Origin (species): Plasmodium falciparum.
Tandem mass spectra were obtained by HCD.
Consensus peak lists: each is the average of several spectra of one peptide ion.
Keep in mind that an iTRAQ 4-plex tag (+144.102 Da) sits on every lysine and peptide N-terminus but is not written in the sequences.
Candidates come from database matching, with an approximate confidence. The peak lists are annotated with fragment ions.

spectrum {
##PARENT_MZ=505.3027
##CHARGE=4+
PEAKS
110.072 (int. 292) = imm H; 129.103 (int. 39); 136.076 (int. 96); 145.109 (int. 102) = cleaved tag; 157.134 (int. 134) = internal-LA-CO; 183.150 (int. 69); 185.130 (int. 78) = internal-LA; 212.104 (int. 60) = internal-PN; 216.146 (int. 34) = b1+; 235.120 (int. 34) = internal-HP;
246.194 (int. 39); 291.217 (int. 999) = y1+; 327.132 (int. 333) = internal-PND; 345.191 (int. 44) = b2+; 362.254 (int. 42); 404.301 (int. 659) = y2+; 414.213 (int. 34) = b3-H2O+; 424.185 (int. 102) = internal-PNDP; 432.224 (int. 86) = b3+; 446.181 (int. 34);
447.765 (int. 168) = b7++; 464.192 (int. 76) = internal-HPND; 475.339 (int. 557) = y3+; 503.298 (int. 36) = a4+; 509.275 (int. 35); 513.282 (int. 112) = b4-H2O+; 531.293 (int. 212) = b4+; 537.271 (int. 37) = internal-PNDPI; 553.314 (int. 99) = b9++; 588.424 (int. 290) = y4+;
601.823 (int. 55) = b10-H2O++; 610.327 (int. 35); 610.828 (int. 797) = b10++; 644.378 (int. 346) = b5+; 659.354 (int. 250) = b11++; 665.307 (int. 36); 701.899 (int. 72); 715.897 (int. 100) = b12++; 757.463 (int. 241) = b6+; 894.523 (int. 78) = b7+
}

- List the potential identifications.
  AESVIIHPNDPILALK
How sure: 99%

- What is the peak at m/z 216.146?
  Assignment for m/z 216.146: b1+, i.e. the first residue (A), charge 1+.

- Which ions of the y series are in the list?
  y1, y2, y3 and y4.

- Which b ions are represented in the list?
  b1, b2, b3, b4, b5, b6, b7, b9, b10, b11 and b12.